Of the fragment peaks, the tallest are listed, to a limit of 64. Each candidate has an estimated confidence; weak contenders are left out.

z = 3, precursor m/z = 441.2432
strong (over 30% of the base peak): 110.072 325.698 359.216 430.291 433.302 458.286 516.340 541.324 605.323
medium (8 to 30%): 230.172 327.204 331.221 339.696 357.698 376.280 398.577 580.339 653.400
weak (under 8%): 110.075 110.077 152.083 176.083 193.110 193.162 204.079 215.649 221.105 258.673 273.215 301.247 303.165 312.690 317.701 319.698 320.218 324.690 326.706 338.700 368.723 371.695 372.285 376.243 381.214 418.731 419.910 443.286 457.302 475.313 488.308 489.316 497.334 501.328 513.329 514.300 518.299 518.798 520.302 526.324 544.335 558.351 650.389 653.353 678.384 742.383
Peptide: [+229.1629]-EVM[+15.9949]HM[+15.9949]GK[+229.1629]
Estimated confidence: 0.99
Elemental formula: C50[13C]8H98N12[15N]2O16S2 | Explained intensity: 71% | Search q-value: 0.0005 | Organism: Desulfitobacterium hafniense | Neutral mass: 1320.708 Da
What each peak is:
- imm(H), 110.072
- cleaved tag, 230.172
- a1, 331.221
- b1, 359.216
- b4²⁺, 371.695
- y1, 376.280
- p-CH4SO³⁺, 419.910
- a2, 430.291
- y2, 433.302
- b2, 458.286
- y3-CH4SO, 516.340
- b3-CH4SO, 541.324
- y3, 580.339
- b3, 605.323
- y4-CH4SO, 653.400
- b4-CH4SO, 678.384
- b4, 742.383

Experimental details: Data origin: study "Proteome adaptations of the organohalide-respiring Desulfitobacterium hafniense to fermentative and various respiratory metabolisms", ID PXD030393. Sampled organism(s): Desulfitobacterium hafniense DCB-2. The protease used was trypsin. Peptides were fragmented with HCD and the spectra were recorded on Orbitrap Fusion Lumos.